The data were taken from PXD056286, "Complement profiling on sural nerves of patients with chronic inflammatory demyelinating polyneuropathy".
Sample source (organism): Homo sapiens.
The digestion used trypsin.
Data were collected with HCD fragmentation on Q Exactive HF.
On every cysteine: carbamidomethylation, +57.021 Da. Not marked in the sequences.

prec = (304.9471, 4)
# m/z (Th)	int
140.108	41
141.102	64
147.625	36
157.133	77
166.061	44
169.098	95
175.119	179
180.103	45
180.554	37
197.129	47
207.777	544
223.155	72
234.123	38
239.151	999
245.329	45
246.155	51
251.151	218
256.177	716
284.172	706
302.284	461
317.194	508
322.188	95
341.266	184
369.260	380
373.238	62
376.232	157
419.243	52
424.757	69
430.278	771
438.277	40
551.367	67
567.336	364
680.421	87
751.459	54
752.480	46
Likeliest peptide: VRLPALHIAAR, 99%
Mods: none
Elemental formula: C55H97N19O12
Precursor mass error: +2.4 ppm
Intensity explained: 79%
Cleavages seen: 10 of 10
Observed mass: 1215.759 Da
Stretches of unproven order: none
Labelled peaks: 141.102 is internal PA-28, 169.098 is internal PA, 175.119 is y1, 223.155 is internal LH-28, 239.151 is b2-17, 246.155 is y2, 251.151 is internal LH, 256.177 is b2, 284.172 is y5(2+), 317.194 is y3, 322.188 is internal ALH, 341.266 is a3, 369.260 is b3, 373.238 is y10(3+), 376.232 is y7(2+), 419.243 is internal PALH, 424.757 is y8(2+), 430.278 is y4, 567.336 is y5, 680.421 is y6, 751.459 is y7